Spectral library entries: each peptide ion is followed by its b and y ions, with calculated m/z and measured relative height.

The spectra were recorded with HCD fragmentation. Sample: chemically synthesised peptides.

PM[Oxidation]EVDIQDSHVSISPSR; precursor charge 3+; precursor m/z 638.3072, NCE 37
1212.597 | 11 y(11)
1084.538 | 17 y(10)
969.511 | 14 y(9)
882.479 | 11 y(8)
770.392 | 11 y(14) 2+
745.420 | 51 y(7)
663.344 | 8 y(12) 2+
646.352 | 100 y(6)
588.233 | 16 b(5)
559.320 | 15 y(5)
485.259 | 9 y(9) 2+
473.206 | 12 b(4)
446.236 | 20 y(4)
441.743 | 7 y(8) 2+
374.138 | 15 b(3)
359.204 | 14 y(3)
245.095 | 32 b(2)
175.119 | 40 y(1)

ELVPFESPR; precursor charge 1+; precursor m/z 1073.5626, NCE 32
944.520 | 58 y(8)
732.367 | 55 y(6)
488.246 | 9 y(4)
359.204 | 100 y(3)
272.172 | 53 y(2)
243.134 | 32 b(2)
175.119 | 25 y(1)

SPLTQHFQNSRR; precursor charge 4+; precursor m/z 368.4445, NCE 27
807.422 | 1 y(6)
660.354 | 1 y(5)
643.839 | 31 y(10) 2+
587.297 | 100 y(9) 2+
570.775 | 2 b(10) 2+
536.773 | 54 y(8) 2+
532.295 | 1 y(4)
527.259 | 1 b(9) 2+
472.744 | 75 y(7) 2+
461.913 | 28 y(11) 3+
432.886 | 2 b(11) 3+
429.562 | 52 y(10) 3+
404.215 | 59 y(6) 2+
399.224 | 1 b(4)
391.867 | 45 y(9) 3+
358.185 | 2 y(8) 3+
332.674 | 1 b(6) 2+
330.680 | 15 y(5) 2+
315.499 | 13 y(7) 3+
266.651 | 2 y(4) 2+
185.092 | 10 b(2)
175.119 | 25 y(1)